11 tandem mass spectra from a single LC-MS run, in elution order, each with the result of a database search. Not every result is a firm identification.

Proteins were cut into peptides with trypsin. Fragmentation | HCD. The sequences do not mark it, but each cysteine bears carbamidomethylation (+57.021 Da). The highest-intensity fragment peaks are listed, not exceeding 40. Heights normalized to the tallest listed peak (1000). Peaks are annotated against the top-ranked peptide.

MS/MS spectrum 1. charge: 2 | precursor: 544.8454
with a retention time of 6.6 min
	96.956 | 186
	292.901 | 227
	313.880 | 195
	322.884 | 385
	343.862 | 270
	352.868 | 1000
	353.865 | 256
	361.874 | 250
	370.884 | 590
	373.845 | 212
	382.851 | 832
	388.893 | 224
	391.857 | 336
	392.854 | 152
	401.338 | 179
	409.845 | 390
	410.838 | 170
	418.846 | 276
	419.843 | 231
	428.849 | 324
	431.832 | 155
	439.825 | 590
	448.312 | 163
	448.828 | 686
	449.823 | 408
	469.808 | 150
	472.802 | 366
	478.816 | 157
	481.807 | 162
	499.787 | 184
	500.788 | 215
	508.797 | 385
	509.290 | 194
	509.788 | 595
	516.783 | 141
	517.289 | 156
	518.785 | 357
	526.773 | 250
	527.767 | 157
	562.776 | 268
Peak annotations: no ion series assigned
Best match: not identified

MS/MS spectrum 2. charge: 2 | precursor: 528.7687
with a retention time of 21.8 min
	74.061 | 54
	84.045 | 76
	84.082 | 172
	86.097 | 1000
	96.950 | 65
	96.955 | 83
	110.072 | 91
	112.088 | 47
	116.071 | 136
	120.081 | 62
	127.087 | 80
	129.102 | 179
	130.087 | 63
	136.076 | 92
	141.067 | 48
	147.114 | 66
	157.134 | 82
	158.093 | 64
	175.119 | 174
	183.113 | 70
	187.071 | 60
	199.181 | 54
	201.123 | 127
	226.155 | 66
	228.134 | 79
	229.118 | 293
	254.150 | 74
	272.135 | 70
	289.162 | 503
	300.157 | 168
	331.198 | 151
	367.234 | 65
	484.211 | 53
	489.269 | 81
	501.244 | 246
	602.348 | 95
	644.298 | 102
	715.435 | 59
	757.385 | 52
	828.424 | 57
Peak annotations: 86.097: L/I immonium, 110.072: H immonium, 112.088: R-NH3 immonium, 158.093: y1-NH3+, 175.119: y1+, 201.123: a2+, 229.118: b2+, 272.135: y2-NH3+, 289.162: y2+, 300.157: b3+, 644.298: y5+, 757.385: y6+, 828.424: y7+
Best match: DLALHMSNR
Estimated confidence: possible, 55%

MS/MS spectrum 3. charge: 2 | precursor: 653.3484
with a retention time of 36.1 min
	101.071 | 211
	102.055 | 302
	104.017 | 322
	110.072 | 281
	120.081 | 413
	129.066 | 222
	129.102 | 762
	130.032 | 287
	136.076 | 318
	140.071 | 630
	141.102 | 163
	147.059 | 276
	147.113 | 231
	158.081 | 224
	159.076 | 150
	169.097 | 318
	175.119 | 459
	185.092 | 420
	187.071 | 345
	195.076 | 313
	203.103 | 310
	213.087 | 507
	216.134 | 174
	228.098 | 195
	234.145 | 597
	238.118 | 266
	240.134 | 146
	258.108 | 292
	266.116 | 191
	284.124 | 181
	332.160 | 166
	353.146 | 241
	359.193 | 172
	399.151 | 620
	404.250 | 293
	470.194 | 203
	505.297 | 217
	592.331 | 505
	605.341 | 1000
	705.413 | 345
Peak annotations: 102.055: a1+, 129.102: y1-H2O+, 147.113: y1+, 203.103: a2+, 213.087: b2-H2O+, 216.134: y2-H2O+, 234.145: y2+, 258.108: internal ADA, 284.124: b3-H2O+, 359.193: internal ISTG, 399.151: b4-H2O+, 404.250: y4+, 505.297: y5+, 592.331: y6+, 705.413: y7+
Best match: ETADALISTGLSK
Estimated confidence: likely, 80%
Other contenders: ETADAIISTGLSK (unlikely, 15%)

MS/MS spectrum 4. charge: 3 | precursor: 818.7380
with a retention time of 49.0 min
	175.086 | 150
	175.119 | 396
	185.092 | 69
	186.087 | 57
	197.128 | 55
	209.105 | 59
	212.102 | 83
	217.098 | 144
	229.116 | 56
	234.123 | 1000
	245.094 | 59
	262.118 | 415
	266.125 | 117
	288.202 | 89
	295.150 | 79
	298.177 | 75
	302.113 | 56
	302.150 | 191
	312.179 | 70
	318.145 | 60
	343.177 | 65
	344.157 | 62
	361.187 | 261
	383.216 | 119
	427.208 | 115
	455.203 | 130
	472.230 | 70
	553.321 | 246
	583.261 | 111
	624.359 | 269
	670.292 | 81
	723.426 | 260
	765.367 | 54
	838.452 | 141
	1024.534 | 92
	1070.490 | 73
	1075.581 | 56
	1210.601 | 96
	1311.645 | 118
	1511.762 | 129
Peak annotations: 175.119: y1+, 197.128: internal VP, 209.105: internal AH, 234.123: a2+, 245.094: b2-NH3+, 262.118: b2+, 266.125: internal HQ, 295.150: y2-NH3+, 302.113: internal WD, 312.179: y2+, 318.145: internal PGY, 343.177: b3-H2O+, 344.157: b3-NH3+, 361.187: b3+, 383.216: y3+, 455.203: internal PGYH, 472.230: b8++, 553.321: y5+, 583.261: internal PGYHQ, 624.359: y6+, 670.292: internal PGYHQS, 723.426: y7+, 838.452: y8+, 1024.534: y9+, 1210.601: y11+, 1311.645: y12+, 1511.762: y14+
Best match: NFVPGYHQSITGEWDVAGIAHR
Estimated confidence: confident, 99%

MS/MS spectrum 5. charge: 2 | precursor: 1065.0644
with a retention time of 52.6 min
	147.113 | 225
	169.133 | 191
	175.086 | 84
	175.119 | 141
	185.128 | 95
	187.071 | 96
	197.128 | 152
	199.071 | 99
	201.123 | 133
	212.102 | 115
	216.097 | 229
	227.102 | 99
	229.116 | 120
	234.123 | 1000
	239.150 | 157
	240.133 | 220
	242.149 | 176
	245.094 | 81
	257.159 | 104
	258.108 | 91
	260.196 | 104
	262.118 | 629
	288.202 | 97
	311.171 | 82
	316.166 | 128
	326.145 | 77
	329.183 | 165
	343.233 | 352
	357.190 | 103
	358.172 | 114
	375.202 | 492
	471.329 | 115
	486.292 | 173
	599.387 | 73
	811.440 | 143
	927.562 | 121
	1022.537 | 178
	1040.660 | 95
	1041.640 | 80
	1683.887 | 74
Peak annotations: 147.113: y1+, 169.133: internal PV-CO, 185.128: internal LA, 187.071: internal GE, 197.128: internal PV, 201.123: internal IS, 216.097: internal SQ, 234.123: a2+, 242.149: internal QI, 245.094: b2-NH3+, 257.159: internal QK, 258.108: internal AGE, 262.118: b2+, 311.171: internal ISQ-H2O, 329.183: internal ISQ, 343.233: y3+, 357.190: b3-H2O+, 358.172: b3-NH3+, 375.202: b3+, 471.329: y4+, 599.387: y5+, 927.562: y8+, 1683.887: y15+
Best match: NFLAGEEDNVISQIQKPVK
Estimated confidence: confident, 99%

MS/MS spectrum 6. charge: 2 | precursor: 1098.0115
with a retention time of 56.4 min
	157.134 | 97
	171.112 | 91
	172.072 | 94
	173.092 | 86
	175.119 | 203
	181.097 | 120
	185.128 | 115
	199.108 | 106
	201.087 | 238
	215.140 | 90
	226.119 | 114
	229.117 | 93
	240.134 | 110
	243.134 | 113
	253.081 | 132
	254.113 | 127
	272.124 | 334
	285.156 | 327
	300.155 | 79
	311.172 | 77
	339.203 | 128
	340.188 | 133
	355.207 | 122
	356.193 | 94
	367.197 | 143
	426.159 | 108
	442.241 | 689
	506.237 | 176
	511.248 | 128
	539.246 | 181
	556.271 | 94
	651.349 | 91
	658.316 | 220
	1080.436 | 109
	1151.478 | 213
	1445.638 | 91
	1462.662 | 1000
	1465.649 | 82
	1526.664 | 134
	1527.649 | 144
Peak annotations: 173.092: a2+, 175.119: y1+, 201.087: b2+, 254.113: b3-H2O+, 272.124: b3+, 285.156: internal LGN, 355.207: y3-CH4SO+, 356.193: internal ALGN, 367.197: b4-H2O+, 442.241: y4-CH4SO+, 506.237: y4+, 539.246: b6-NH3+, 556.271: b6+, 651.349: b7-H2O+, 658.316: y6-CH4SO+, 1080.436: y9-CH4SO+, 1151.478: y10-CH4SO+, 1462.662: y13-CH4SO+, 1526.664: y13+
Best match: EAALGNIPTIAFCDTDSPM(+15.99)R
Estimated confidence: probable, 90%

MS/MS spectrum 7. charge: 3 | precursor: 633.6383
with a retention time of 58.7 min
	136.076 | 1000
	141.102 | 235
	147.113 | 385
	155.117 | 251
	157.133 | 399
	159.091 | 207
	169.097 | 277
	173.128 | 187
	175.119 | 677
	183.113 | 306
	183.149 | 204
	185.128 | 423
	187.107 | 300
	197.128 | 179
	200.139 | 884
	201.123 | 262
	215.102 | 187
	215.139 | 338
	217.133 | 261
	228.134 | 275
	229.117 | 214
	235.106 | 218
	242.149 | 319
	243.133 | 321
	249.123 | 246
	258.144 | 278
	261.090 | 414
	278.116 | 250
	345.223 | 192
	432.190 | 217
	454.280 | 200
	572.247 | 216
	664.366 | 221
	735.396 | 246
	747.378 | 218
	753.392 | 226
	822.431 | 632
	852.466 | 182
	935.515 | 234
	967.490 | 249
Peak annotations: 136.076: Y immonium, 147.113: y1+, 200.139: a2+, 228.134: b2+, 258.144: y2-H2O+
Best match: NILEAAFNTDYEEIEK
Estimated confidence: possible, 60%

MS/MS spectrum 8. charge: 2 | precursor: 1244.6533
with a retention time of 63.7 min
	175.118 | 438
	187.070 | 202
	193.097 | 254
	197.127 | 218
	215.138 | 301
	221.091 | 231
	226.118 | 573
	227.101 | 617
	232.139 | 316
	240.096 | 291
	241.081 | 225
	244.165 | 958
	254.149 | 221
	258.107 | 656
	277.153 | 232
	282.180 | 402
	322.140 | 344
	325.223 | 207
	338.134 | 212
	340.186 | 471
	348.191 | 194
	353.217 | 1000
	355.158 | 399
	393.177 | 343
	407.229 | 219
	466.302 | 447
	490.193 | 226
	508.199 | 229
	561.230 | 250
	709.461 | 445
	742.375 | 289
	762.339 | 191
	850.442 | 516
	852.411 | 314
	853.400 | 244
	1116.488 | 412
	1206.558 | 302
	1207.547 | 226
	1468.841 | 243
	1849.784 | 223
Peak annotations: 197.127: b2-H2O+, 215.138: b2+, 244.165: y2+, 254.149: b3-H2O+, 709.461: y7+, 1468.841: y14+
Best match: ITGYADAAQEPELFTTAPAIAIPK
Estimated confidence: possible, 60%

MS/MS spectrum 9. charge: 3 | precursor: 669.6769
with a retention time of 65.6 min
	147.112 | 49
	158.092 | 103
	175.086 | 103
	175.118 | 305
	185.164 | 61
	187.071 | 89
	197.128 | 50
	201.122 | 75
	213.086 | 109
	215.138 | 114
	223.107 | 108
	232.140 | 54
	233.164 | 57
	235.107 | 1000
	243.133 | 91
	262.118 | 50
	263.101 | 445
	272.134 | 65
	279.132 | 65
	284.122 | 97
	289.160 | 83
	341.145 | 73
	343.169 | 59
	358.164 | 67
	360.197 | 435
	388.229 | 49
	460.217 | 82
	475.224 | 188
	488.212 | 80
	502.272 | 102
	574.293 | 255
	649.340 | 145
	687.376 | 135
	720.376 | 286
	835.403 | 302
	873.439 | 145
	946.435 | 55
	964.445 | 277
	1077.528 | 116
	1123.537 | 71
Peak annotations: 158.092: y1-NH3+, 175.118: y1+, 232.140: y2+, 284.122: internal PDA, 341.145: internal PDAG, 343.169: y3-NH3+, 360.197: y3+, 475.224: y4+, 488.212: internal PDAGF, 574.293: y5+, 687.376: y6+, 873.439: y8+, 1123.537: y10+
Best match: LGLPDAGFISYGEIVDQGR
Estimated confidence: probable, 90%
Likely also present: DFLEDAFNVNR (2+), giving 263.101: b2+, 289.160: y2+, 388.229: y3+, 502.272: y4+, 649.340: y5+, 720.376: y6+, 835.403: y7+, 964.445: y8+, 1077.528: y9+

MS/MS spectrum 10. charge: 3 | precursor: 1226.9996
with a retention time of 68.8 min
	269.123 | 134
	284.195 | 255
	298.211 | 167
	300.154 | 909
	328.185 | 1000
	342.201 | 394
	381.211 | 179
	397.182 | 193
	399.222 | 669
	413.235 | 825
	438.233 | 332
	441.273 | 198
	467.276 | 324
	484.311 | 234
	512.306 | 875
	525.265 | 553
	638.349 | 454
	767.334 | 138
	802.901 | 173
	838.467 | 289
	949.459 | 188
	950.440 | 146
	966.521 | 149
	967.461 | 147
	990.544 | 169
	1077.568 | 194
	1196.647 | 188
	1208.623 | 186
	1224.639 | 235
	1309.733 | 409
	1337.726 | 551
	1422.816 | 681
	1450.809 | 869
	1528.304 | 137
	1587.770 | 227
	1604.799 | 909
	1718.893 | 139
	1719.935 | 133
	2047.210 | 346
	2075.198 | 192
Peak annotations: 269.123: internal PGN, 298.211: internal LAI, 300.154: internal DLA, 328.185: b3+, 342.201: internal LDL, 381.211: y3+, 397.182: internal PGNQ, 413.235: internal LDLA, 438.233: y4+, 441.273: b4+, 484.311: a5+, 512.306: b5+, 525.265: y5+, 638.349: y6+, 802.901: y15++, 838.467: y8+, 966.521: y9+, 1208.623: y11+, 1587.770: y15-NH3+, 1604.799: y15+, 2047.210: a19+, 2075.198: b19+
Best match: VLDLAIPVNRPGQIQSFLLPGNQNQQSILSGFSK
Estimated confidence: probable, 90%

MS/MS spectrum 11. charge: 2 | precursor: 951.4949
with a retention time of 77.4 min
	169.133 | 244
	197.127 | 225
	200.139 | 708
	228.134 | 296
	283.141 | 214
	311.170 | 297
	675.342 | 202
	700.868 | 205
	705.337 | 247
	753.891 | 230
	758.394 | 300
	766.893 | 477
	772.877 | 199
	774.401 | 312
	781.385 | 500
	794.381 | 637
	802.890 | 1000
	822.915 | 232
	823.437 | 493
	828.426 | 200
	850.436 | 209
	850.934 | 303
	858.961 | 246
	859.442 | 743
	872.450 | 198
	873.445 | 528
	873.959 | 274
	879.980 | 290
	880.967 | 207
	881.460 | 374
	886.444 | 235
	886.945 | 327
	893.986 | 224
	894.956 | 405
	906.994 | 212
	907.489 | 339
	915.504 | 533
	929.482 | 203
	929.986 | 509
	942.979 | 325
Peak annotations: no ion series assigned
Best match: none found